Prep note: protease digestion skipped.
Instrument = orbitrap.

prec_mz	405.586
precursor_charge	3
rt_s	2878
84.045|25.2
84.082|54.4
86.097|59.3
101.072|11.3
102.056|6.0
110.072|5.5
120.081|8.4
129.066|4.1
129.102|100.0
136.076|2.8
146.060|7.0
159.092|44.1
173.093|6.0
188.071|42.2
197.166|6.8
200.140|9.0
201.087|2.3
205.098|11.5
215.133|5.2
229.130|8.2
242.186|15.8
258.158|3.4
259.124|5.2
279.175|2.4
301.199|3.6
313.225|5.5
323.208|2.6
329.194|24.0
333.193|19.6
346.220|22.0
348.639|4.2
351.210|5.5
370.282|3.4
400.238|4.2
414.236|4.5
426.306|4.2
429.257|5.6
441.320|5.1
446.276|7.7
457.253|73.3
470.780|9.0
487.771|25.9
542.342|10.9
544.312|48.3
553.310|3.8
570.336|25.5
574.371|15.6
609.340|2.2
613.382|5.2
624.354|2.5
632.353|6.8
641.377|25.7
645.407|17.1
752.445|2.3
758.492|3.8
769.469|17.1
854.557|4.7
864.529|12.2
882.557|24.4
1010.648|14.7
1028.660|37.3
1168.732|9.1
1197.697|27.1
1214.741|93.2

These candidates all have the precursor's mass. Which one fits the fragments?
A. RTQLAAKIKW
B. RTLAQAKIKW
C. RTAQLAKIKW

C, namely RTAQLAKIKW. Compare the matched b and y ions: 12 for A, 12 for B and 16 for C.

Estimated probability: 0.99
Assignments: immonium Q-NH3 at 84.045, immonium K-NH3 at 84.082, immonium L/I at 86.097, immonium Q at 101.072, immonium W at 159.092, TA internal at 173.093, AK internal at 200.140, y1+ at 205.098, b4++ at 229.130, KI internal at 242.186, b2+ at 258.158, y4-NH3++ at 279.175, a3+ at 301.199, LAK internal at 313.225, y5++ at 323.208, b3+ at 329.194, y2+ at 333.193, KIK internal at 370.282, TAQL internal at 414.236, LAKI internal at 426.306, a4+ at 429.257, AKIK internal at 441.320, y3+ at 446.276, b4+ at 457.253, a5+ at 542.342, b5-NH3+ at 553.310, b5+ at 570.336, y4+ at 574.371, a6+ at 613.382, b6-NH3+ at 624.354, b6+ at 641.377, y5+ at 645.407, b7-NH3+ at 752.445, y6+ at 758.492, b7+ at 769.469, a8+ at 854.557, b8+ at 882.557, b9+ at 1010.648, parent+ at 1214.741